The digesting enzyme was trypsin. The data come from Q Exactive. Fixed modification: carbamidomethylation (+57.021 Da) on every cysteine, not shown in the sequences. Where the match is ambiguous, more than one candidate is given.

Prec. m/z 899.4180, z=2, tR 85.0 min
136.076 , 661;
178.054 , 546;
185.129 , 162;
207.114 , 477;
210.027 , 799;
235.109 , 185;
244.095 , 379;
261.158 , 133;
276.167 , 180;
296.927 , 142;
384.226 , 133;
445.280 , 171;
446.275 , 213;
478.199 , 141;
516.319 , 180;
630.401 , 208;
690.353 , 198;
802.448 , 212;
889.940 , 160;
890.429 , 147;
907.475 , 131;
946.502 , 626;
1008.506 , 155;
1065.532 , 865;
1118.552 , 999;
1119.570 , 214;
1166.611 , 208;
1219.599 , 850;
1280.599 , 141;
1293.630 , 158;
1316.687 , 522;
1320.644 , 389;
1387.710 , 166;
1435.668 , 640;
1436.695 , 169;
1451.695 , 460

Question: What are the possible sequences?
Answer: SFQDTTGDGSGDLAGITR
Confidence: very strong, 99%

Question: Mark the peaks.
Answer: 185.129 internal LA; 207.114 a2; 235.109 b2; 244.095 internal QD; 276.167 y2; 446.275 y4; 478.199 b4; 630.401 y6; 802.448 y8; 946.502 y10; 1118.552 y12; 1219.599 y13; 1320.644 y14; 1435.668 y15

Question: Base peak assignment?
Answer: The signal at m/z 1118.552 corresponds to y12, namely the last 12 residues (GDGSGDLAGITR), charge 1+.

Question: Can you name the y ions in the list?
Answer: y2, y4, y6, y8, y10, y12, y13, y14 and y15.

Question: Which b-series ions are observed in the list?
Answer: b2 and b4.

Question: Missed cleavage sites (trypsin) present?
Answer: Zero missed sites.